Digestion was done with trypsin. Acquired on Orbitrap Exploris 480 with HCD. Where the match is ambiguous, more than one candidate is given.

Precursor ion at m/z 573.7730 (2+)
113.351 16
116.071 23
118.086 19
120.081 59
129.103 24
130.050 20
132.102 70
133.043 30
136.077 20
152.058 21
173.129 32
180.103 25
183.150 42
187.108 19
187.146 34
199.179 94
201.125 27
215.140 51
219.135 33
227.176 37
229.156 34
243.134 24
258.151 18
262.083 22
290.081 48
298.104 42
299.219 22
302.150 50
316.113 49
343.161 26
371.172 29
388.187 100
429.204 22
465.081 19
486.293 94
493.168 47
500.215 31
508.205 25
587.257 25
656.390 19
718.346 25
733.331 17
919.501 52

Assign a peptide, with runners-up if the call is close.
EGELPIC(+57.02)ESL [confident, 99%]

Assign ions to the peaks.
132.102 -> y(1); 219.135 -> y(2); 508.205 -> y(4); 718.346 -> y(6); 316.113 -> b(3); 429.204 -> b(4); 201.125 -> y(2)-H2O; 298.104 -> b(3)-H2O; 133.043 -> immonium C(cam)

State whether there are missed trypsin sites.
None.

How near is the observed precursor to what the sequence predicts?
The m/z calculates to 573.7710, so the error is +3.5 ppm.